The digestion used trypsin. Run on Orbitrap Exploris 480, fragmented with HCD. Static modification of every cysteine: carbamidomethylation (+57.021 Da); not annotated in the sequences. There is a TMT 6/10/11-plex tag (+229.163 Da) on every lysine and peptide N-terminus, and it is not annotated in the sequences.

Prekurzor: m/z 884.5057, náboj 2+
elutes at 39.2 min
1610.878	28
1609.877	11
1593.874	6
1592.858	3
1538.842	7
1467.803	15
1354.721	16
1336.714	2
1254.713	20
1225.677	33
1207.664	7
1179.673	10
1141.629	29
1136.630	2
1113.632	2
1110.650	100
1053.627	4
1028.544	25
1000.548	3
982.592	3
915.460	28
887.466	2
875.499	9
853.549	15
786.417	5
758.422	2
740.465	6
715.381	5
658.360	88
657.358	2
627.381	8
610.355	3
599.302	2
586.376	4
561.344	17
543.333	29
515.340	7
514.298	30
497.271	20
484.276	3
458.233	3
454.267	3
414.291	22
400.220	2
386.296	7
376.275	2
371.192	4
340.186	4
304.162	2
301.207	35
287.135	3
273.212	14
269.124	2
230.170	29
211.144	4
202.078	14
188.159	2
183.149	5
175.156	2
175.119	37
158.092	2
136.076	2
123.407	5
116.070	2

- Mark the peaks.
  - 175.119: y(1)+
- 304.162: y(2)+
- 514.298: y(4)+
- 627.381: y(5)+
- 740.465: y(6)+
- 853.549: y(7)+
- 982.592: y(8)+
- 1053.627: y(9)+
- 1110.650: y(10)+
- 1225.677: y(11)+
- 1354.721: y(12)+
- 1467.803: y(13)+
- 301.207: b(1)+
- 414.291: b(2)+
- 543.333: b(3)+
- 658.360: b(4)+
- 715.381: b(5)+
- 786.417: b(6)+
- 915.460: b(7)+
- 1028.544: b(8)+
- 1141.629: b(9)+
- 1254.713: b(10)+
- 158.092: y(1)-NH3+
- 287.135: y(2)-NH3+
- 400.220: y(3)-NH3+
- 497.271: y(4)-NH3+
- 610.355: y(5)-NH3+
- 1207.664: y(11)-H2O+
- 1336.714: y(12)-H2O+
- 273.212: a(1)+
- 386.296: a(2)+
- 515.340: a(3)+
- 758.422: a(6)+
- 887.466: a(7)+
- 1000.548: a(8)+
- 1113.632: a(9)+
- 875.499: precursor-H2O++
- 183.149: IP-CO internal
- 211.144: IP internal
- 340.186: PLE internal
- 371.192: GAEI internal
- 230.170: intact tag

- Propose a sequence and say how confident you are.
  1. ALEN(+0.98)GAEIIIPLER - 99%

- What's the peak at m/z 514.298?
  m/z 514.298 is identified as y(4)+, representing the last 4 residues (PLER), charge 1+.

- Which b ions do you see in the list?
  b1, b2, b3, b4, b5, b6, b7, b8, b9 and b10.

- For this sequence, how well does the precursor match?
  The deviation from the calculated m/z of 884.5063 is -0.7 ppm.